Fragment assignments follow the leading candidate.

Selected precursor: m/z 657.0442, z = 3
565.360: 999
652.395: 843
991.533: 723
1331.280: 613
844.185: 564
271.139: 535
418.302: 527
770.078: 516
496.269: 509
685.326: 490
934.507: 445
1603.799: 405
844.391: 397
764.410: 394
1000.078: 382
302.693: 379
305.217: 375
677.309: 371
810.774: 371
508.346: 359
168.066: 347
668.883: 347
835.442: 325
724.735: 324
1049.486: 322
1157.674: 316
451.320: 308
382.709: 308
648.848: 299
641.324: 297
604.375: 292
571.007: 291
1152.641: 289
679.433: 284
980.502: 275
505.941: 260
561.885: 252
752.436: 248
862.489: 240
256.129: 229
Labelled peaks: 565.360 y3, 652.395 y4, 991.533 b6, 271.139 int(GVN), 418.302 b1, 934.507 b5, 764.410 b3, 305.217 tag ion, 508.346 y2, 835.442 b4, 451.320 y1, 604.375 b2, 862.489 y6-17
Proposed peptides:
1. [+304.2071]-LWC[+57.0215]AVGVNLSGGK[+304.2071]: 0.99
PTMs: a TMTpro tag on the N-terminus, carbamidomethylation on C3 and a TMTpro tag on K13
Theoretical neutral mass: 1968.1112 Da
Precursor error: -0.2 ppm
Share of listed intensity explained: 40%
Cleavages seen: 10 of 12
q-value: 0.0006
Protein: C-Jun-amino-terminal kinase-interacting protein 4 (SPAG9, O60271)
Protein positions: 687-699
Species: Homo sapiens
Stretches of unproven order: V7-L9

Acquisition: Sample origin: Homo sapiens. The sample: run type: fraction series; material: spinal cord tissue; extract: high-pH reversed-phase peptide fraction; fraction: 43. Digestion protease: trypsin. Acquisition: HCD on Orbitrap Astral.